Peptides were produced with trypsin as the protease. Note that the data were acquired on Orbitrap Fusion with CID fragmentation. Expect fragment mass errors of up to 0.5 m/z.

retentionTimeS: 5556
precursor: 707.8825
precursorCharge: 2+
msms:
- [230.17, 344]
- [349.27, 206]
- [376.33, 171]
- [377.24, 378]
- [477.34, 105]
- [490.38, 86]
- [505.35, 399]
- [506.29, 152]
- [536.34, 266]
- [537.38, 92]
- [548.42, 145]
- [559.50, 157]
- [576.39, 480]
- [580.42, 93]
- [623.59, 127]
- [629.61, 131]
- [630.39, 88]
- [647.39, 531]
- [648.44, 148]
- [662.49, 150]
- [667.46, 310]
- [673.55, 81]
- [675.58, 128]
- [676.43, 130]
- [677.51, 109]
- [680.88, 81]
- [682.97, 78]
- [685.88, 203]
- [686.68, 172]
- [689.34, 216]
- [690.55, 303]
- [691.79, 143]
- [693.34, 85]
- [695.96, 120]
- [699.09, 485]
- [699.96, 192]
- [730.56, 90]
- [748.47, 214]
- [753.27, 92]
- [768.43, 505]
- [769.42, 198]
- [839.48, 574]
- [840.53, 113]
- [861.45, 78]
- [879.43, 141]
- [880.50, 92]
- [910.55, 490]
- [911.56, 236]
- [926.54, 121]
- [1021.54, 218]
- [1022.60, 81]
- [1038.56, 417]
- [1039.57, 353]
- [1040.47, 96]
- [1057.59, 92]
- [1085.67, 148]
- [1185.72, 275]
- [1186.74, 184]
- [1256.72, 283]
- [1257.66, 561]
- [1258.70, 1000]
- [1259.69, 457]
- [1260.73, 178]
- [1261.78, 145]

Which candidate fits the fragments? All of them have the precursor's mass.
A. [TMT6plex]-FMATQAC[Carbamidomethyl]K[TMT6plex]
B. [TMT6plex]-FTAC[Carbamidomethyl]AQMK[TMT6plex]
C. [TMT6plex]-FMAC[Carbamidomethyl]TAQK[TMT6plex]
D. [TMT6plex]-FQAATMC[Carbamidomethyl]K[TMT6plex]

D - [TMT6plex]-FQAATMC[Carbamidomethyl]K[TMT6plex].

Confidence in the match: 99%
Identified fragments:
349.27,a1
376.33,y1
377.24,b1
477.34,a2
505.35,b2
506.29,b2 13C
536.34,y2
537.38,y2 13C
548.42,a3
576.39,b3
647.39,b4
648.44,b4 13C
667.46,y3
699.09,p-18^2+
748.47,b5
768.43,y4
769.42,y4 13C
839.48,y5
840.53,y5 13C
861.45,b6-18
879.43,b6
880.50,b6 13C
910.55,y6
911.56,y6 13C
1021.54,b7-18 or y7-17
1038.56,y7